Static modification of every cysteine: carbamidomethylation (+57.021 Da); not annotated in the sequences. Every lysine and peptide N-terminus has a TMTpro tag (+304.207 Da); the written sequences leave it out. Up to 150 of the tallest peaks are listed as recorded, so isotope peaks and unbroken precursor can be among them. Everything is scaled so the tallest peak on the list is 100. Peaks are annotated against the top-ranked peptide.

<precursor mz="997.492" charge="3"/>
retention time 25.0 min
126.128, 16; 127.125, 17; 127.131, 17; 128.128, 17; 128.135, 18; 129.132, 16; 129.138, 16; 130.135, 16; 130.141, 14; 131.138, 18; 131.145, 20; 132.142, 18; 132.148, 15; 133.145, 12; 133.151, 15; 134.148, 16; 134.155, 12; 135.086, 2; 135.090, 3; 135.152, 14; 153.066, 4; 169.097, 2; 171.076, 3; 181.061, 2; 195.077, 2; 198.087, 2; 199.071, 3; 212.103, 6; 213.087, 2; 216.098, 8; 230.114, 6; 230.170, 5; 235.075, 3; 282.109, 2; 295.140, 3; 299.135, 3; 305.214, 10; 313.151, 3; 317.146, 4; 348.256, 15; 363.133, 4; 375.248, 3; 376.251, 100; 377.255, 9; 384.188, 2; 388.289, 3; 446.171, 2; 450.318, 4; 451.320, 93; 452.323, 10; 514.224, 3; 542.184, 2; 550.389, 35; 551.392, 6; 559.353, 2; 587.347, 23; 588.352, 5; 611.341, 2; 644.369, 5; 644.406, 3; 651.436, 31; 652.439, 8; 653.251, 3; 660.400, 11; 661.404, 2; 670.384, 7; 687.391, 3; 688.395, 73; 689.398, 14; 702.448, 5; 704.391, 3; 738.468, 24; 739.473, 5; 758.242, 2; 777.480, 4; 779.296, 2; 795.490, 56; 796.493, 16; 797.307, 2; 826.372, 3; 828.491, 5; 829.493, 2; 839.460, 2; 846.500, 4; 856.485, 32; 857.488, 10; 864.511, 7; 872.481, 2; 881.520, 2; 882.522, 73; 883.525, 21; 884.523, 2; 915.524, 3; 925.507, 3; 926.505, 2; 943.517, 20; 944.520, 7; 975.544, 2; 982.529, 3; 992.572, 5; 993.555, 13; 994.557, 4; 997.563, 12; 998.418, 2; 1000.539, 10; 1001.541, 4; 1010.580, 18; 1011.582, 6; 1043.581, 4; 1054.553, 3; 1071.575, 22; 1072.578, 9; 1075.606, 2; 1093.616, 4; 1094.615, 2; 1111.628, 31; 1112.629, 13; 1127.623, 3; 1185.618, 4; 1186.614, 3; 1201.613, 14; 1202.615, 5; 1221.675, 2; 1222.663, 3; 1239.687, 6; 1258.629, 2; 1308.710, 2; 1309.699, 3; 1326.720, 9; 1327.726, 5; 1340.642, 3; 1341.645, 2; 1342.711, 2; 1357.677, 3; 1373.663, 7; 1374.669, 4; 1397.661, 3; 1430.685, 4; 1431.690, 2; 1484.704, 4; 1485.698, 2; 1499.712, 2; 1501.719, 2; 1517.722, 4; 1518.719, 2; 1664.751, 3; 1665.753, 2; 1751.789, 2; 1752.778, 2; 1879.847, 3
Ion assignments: none
Likeliest peptide: no confident match
Neutral mass: 2989.454 Da

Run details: Sample source (organism): Mus musculus. Conditions of this sample: extract: streptavidin-enriched biotinylated proteins; fraction: fraction 4. Proteolysis was carried out with trypsin. The method of fragmentation was HCD.